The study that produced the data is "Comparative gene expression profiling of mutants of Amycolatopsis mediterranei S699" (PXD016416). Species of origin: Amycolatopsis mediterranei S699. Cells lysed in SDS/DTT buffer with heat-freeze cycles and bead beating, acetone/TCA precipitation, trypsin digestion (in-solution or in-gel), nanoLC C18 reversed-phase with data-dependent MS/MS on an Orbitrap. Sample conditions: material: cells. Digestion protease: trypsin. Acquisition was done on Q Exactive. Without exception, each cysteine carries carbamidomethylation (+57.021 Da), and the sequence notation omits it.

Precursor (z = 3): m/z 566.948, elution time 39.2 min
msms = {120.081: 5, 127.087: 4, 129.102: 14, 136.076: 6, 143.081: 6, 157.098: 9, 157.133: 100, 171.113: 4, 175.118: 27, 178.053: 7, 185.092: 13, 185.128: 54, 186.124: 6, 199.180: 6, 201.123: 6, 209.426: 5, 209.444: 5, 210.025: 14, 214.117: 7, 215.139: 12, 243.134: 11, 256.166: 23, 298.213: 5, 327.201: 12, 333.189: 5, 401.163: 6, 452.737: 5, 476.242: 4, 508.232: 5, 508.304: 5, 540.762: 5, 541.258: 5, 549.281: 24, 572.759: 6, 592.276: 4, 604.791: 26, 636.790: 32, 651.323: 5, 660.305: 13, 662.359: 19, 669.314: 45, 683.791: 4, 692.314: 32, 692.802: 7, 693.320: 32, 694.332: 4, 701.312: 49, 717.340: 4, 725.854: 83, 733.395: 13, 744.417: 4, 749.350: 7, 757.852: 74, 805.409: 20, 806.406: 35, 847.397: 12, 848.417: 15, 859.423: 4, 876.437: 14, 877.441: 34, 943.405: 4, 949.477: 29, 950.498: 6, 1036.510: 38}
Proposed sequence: ALLEQEGRDDM(ox)HLR - 90%
Mods: oxidation on M11 | Elemental formula: C69H115N23O25S | Intensity explained: 52% | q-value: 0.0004 | Order not fixed by the main ion series: A1-L2, E6-L13
Peak identities: a2 157.133; y1 175.118; b2 185.128; internal LE-CO 215.139; internal LE 243.134; b3 298.213; y9-CH4SO++ 540.762; y9++ 572.759; y10-CH4SO++ 604.791; y10++ 636.790; y5-H2O 669.314; y11-H2O++ 692.314; y11-NH3++ 692.802; y11++ 701.312; y12-CH4SO++ 725.854; y12++ 757.852